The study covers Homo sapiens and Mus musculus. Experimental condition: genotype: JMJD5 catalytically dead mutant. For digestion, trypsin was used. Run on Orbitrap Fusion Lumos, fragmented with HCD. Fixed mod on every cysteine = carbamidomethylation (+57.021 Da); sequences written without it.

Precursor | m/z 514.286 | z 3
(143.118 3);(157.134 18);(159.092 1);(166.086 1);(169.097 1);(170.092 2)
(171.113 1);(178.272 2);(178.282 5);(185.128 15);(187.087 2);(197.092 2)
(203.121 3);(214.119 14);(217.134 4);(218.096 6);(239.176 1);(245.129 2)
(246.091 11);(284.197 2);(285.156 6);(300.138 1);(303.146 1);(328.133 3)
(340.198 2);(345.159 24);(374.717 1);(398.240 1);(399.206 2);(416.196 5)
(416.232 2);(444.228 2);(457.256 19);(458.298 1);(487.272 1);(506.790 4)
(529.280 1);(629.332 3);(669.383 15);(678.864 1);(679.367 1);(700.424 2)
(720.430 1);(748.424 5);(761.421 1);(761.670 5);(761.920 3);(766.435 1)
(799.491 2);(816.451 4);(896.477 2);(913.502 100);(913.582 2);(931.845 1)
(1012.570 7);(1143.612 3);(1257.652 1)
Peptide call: LAVNMVPFPRLHF, very strong, 99%
Mods: none
Calculated monoisotopic mass: 1539.8384 Da
Bonds covered: 10 of 12
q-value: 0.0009
Termini: one end was not made by the enzyme
Fragment assignments:
(143.118 3) int. AV-CO;(157.134 18) a2;(159.092 1) ?;(166.086 1) y1;(169.097 1) ?;(170.092 2) ?
(171.113 1) int. AV;(178.272 2) ?;(178.282 5) ?;(185.128 15) b2;(187.087 2) ?;(197.092 2) ?
(203.121 3) ?;(214.119 14) int. VN;(217.134 4) int. PF-CO;(218.096 6) int. NM-CO;(239.176 1) ?;(245.129 2) int. PF
(246.091 11) int. NM;(284.197 2) b3;(285.156 6) int. AVN;(300.138 1) ?;(303.146 1) y2;(328.133 3) ?
(340.198 2) ?;(345.159 24) int. VNM;(374.717 1) ?;(398.240 1) b4;(399.206 2) ?;(416.196 5) int. AVNM
(416.232 2) y3;(444.228 2) int. VNMV;(457.256 19) y7++;(458.298 1) ?;(487.272 1) ?;(506.790 4) y8++
(529.280 1) b5;(629.332 3) y10++;(669.383 15) y5;(678.864 1) y11++;(679.367 1) y11++ isotope;(700.424 2) ?
(720.430 1) ?;(748.424 5) int. PFPRLH;(761.421 1) ?;(761.670 5) ?;(761.920 3) ?;(766.435 1) ?
(799.491 2) ?;(816.451 4) y6;(896.477 2) y7-NH3;(913.502 100) y7;(913.582 2) ?;(931.845 1) ?
(1012.570 7) y8;(1143.612 3) y9;(1257.652 1) y10